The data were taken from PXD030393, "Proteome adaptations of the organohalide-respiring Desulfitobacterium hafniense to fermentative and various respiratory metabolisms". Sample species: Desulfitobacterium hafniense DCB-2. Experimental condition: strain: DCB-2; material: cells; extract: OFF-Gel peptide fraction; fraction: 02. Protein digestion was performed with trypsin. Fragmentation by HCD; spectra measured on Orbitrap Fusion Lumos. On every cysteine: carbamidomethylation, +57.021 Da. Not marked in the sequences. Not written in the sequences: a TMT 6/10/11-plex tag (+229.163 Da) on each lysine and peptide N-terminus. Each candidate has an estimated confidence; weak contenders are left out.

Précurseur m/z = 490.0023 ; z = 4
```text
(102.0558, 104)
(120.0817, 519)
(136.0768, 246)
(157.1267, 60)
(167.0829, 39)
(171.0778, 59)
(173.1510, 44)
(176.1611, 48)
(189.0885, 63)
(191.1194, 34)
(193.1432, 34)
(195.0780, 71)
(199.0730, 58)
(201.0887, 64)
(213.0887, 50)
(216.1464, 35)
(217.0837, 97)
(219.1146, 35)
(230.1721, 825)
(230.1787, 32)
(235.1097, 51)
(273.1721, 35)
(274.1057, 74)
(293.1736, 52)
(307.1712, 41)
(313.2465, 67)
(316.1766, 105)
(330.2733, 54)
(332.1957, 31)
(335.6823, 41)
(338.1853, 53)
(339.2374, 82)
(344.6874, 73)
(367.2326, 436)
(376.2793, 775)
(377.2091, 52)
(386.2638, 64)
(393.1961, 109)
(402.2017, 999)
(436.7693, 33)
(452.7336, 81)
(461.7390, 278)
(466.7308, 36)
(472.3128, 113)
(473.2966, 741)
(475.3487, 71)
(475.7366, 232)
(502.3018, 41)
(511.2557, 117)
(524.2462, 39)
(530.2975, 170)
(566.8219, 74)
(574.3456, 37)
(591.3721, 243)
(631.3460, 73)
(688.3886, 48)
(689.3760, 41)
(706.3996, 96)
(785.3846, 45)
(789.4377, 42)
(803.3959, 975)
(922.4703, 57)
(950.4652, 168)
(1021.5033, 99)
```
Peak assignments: imm E at 102.0558, imm F at 120.0817, imm Y at 136.0768, int. TD-CO at 189.0885, int. FA-CO at 191.1194, int. TD-H2O at 199.0730, int. AE at 201.0887, int. TD at 217.0837, int. FA at 219.1146, intact tag at 230.1721, int. TGD at 274.1057, b3-H2O²⁺ at 307.1712, b3²⁺ at 316.1766, b4-H2O²⁺ at 335.6823, a1 at 339.2374, b4²⁺ at 344.6874, b1 at 367.2326, y1 at 376.2793, b5-H2O²⁺ at 393.1961, b5²⁺ at 402.2017, b6-H2O²⁺ at 466.7308, y2-H2O at 472.3128, y2-NH3 at 473.2966, b6²⁺ at 475.7366, a2 at 502.3018, b7²⁺ at 511.2557, b2 at 530.2975, y3-NH3 at 574.3456, y3 at 591.3721, b3 at 631.3460, y4-H2O at 688.3886, y4-NH3 at 689.3760, y4 at 706.3996, b5-H2O at 785.3846, y5-H2O at 789.4377, b5 at 803.3959, a6 at 922.4703, b6 at 950.4652, b7 at 1021.5033
Proposed peptide: HYTGDFAETDTNK
Match confidence: almost certain
Error: +8.7 ppm | Explained intensity: 84% | Cleavages seen: 10 of 12 | Protein's organism: Desulfitobacterium hafniense | Order taken from the database: E8-T9, T11-N12